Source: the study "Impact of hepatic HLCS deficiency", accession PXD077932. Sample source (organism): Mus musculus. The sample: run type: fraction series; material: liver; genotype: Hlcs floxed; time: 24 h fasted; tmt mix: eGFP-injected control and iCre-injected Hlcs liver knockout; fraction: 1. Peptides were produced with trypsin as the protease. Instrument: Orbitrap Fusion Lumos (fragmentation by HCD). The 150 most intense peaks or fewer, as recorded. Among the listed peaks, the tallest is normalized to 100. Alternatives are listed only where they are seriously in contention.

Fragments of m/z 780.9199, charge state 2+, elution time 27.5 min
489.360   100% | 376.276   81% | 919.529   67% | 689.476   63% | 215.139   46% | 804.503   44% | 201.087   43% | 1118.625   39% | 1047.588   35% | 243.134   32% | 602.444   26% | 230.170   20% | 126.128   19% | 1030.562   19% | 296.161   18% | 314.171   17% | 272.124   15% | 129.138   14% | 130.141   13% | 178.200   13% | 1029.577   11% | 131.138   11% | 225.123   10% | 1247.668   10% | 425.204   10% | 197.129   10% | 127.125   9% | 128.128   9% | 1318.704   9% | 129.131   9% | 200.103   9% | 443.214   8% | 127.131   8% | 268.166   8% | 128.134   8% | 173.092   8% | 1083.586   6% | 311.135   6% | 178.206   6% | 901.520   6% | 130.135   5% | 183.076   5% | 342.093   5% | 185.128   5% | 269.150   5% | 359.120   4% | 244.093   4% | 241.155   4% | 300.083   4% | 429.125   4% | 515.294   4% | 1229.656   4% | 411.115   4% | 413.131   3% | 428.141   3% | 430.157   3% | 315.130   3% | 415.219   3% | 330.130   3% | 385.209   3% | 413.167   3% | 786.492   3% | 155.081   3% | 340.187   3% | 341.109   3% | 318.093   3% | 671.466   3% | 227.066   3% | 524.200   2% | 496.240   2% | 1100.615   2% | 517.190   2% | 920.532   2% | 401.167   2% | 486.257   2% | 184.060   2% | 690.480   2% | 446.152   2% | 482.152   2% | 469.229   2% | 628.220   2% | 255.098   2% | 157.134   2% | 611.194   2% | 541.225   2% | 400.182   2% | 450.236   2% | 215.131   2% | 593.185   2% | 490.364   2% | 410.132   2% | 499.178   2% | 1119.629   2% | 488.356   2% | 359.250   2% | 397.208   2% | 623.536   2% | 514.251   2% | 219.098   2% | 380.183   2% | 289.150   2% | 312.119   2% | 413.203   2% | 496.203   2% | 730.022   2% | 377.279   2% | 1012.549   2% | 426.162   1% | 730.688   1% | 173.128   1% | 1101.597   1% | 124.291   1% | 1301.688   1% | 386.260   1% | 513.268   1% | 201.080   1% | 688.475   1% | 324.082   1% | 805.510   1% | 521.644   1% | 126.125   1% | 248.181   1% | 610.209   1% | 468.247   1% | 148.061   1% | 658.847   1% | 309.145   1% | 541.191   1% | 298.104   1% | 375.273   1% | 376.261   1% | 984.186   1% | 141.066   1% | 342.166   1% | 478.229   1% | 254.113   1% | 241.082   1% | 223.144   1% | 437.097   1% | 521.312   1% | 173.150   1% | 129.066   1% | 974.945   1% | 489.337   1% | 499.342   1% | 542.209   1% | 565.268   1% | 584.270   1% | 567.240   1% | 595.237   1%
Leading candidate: ELAEAQDDSILK[TMT6plex] (secure)
PTMs: a TMT 6/10/11-plex tag on K12 | Molecular formula: C64[13C]4H114N15[15N]O25 | Theoretical neutral mass: 1559.8246 Da | Intensity explained: 83% | Cleavages seen: 10 of 11 | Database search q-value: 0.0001 | Source protein: ATP synthase F(0) complex subunit e, mitochondrial (Atp5me, Q06185) | Taxon: Mus musculus | Precursor neutral mass: 1559.825 Da
Fragment assignments: 126.125 -> reporter, 126.128 -> reporter, 127.125 -> reporter, 127.131 -> reporter, 128.128 -> reporter, 128.134 -> reporter, 129.131 -> reporter, 129.138 -> reporter, 130.135 -> reporter, 130.141 -> reporter, 131.138 -> reporter, 157.134 -> internal LA-CO, 173.092 -> internal AE-CO, 183.076 -> internal AE-H2O, 185.128 -> internal LA, 200.103 -> internal AQ, 201.087 -> internal AE, 215.139 -> a2, 225.123 -> b2-H2O, 230.170 -> cleaved tag, 243.134 -> b2, 244.093 -> internal QD, 254.113 -> internal AEA-H2O, 272.124 -> internal AEA, 296.161 -> b3-H2O, 300.083 -> internal DDS-H2O, 314.171 -> b3, 315.130 -> internal AQD, 318.093 -> internal DDS, 359.120 -> internal QDD, 359.250 -> y1-NH3, 376.276 -> y1, 377.279 -> y1 M+1, 385.209 -> internal LAEA, 400.182 -> internal AEAQ, 415.219 -> a4, 425.204 -> b4-H2O, 430.157 -> internal AQDD, 443.214 -> b4, 446.152 -> internal QDDS, 486.257 -> a5, 489.360 -> y2, 490.364 -> y2 M+1, 496.240 -> b5-H2O, 514.251 -> b5, 515.294 -> y7-H2O²⁺, 602.444 -> y3, 671.466 -> y4-H2O, 689.476 -> y4, 690.480 -> y4 M+1, 786.492 -> y5-H2O, 804.503 -> y5, 805.510 -> y5 M+1, 901.520 -> y6-H2O, 919.529 -> y6, 920.532 -> y6 M+1, 1029.577 -> y7-H2O, 1030.562 -> y7-NH3, 1047.588 -> y7, 1100.615 -> y8-H2O, 1101.597 -> y8-NH3, 1118.625 -> y8, 1119.629 -> y8 M+1, 1229.656 -> y9-H2O, 1247.668 -> y9, 1301.688 -> y10-NH3, 1318.704 -> y10